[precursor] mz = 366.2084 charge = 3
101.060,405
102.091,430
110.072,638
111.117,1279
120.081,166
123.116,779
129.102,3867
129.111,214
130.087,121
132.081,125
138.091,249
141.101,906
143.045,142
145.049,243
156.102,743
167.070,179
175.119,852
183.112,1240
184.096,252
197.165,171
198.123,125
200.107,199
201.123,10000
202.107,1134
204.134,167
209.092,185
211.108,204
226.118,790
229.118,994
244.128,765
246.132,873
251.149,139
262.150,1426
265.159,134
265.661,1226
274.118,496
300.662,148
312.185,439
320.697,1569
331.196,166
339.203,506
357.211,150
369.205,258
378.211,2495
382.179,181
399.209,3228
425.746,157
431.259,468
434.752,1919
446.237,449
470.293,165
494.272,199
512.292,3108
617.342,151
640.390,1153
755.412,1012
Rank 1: DLLDKLHSR
Match confidence: almost certain, 99%
Other possibilities: none
Chemical formula: C47H81N15O15
Calculated mass: 1095.6037 Da
Precursor error: -0.3 ppm
Intensity explained: 63%
Backbone bonds with an ion: 7 of 8
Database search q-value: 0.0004
Order not fixed by the main ion series: D1-L2
Peak assignments: immonium H 110.07, y1 175.12, y3(2+) 200.11, a2 201.12, b2-H2O 211.11, b2 229.12, int DK 244.13, int LH 251.15, y2 262.15, y5-NH3(2+) 312.19, y5(2+) 320.70, int LDK 357.21, y6-H2O(2+) 369.21, y6(2+) 378.21, y3-NH3 382.18, y3 399.21, y7-H2O(2+) 425.75, y7(2+) 434.75, int LLDK 470.29, int DKLH 494.27, y4 512.29, y5 640.39, y6 755.41

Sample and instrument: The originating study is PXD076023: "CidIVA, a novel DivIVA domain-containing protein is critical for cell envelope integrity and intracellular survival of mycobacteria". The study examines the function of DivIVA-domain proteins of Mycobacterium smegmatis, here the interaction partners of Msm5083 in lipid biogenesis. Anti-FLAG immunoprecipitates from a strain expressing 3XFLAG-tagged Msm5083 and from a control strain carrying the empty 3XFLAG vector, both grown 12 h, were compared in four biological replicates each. Sample details: organism: Mycobacterium smegmatis; material: cell lysate immunoprecipitate; treatment: anti-FLAG pull-down; time: 12 h growth. The protease used was trypsin. The measurements used orbitrap as the mass spectrometer and HCD for fragmentation.